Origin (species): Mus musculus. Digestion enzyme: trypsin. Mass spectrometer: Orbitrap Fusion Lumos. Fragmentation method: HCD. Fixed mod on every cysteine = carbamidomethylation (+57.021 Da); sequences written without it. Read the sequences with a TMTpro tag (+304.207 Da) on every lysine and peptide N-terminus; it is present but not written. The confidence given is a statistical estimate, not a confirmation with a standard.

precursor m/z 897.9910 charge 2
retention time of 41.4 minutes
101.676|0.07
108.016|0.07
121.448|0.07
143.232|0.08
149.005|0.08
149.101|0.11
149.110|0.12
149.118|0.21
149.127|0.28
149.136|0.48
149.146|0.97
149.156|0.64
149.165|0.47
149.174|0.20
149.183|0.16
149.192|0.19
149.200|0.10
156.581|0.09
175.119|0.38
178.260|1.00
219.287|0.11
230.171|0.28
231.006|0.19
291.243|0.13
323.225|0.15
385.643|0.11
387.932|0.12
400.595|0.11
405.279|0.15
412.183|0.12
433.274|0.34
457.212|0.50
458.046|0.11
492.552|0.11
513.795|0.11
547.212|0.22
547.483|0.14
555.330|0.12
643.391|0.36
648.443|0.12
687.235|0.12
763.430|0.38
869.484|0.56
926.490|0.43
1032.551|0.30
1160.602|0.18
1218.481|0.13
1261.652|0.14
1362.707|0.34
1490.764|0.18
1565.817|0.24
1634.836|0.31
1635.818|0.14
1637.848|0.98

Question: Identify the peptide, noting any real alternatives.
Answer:
1. QTTQYPEANALVR	99%

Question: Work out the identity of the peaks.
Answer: 175.119: y1, 643.391: y6, 869.484: y8, 1032.551: y9, 1160.602: y10, 1261.652: y11, 1362.707: y12, 433.274: b1, 763.430: b4, 926.490: b5, 555.330: y5-NH3, 405.279: a1, 412.183: PEAN internal

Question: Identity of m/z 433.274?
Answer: The ion b1 accounts for m/z 433.274: the first residue (Q), charge 1+.

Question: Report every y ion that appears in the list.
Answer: y1, y6, y8, y9, y10, y11 and y12.

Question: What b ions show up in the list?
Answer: b1, b4 and b5.